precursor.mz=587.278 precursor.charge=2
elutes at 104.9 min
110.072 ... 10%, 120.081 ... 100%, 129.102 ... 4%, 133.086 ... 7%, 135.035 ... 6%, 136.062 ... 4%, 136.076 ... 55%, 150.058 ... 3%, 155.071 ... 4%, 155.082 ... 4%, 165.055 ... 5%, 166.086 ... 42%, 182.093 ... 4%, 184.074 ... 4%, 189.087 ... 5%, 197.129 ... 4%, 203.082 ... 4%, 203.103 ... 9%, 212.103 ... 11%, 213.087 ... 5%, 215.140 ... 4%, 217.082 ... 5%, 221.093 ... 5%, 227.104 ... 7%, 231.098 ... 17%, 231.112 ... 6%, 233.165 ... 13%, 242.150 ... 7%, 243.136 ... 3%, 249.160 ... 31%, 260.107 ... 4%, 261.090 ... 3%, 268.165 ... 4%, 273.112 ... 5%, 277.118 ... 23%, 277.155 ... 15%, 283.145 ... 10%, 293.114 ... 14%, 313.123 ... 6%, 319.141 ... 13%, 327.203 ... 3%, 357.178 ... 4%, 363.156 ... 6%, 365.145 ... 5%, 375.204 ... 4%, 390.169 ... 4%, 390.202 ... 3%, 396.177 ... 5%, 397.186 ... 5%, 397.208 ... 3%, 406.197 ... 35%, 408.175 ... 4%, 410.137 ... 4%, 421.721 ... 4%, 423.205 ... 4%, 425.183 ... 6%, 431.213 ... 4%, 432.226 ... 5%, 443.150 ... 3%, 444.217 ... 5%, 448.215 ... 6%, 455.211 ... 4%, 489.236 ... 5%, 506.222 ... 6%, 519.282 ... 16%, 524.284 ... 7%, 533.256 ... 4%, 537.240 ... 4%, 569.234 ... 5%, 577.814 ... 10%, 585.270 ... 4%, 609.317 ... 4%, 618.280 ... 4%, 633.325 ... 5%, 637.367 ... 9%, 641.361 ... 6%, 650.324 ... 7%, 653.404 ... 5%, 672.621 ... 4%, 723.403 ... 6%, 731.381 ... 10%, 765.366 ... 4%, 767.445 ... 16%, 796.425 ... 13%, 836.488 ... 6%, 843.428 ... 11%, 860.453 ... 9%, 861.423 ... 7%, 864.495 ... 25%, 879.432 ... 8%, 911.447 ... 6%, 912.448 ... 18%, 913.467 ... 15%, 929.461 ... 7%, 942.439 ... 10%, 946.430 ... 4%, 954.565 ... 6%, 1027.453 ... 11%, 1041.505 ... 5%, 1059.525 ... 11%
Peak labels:
ion	m/z
y1 +F	166.086
y3 +TE	396.177
b2 +IY	277.155
b3 +E	406.197
b4 +L	519.282
b5 +M	650.324
b7 +QT	879.432
y2-H2O	277.118
y4-H2O	506.222
b7-H2O	861.423
a2	249.160
int YELM	537.240
immonium F	120.081
immonium Y	136.076
Proposed peptide: IYELMQTEF
ID confidence: almost certain, 99%
Formula: C54H80N10O17S
Matched intensity: 38%
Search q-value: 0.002
Protein match: A-kinase anchor protein 13 (AKAP13, Q12802)
Order not fixed by the main ion series: I1-Y2
Likely also present: FYNLLTRTF, 2+, precursor 587.82. Ions: b3 425.183, y4 524.284, y5 637.367, y7 864.495

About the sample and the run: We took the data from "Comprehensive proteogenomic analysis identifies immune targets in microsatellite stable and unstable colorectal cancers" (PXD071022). This sample is of Homo sapiens origin. Sample conditions: material: primary tumor tissue (sigmoid colon); clinical group: colon adenocarcinoma; extract: HLA class I peptides (W6/32 immunoprecipitation). The spectra come from peptides that were not subjected to protease digestion. Instrument used: Orbitrap Ascend.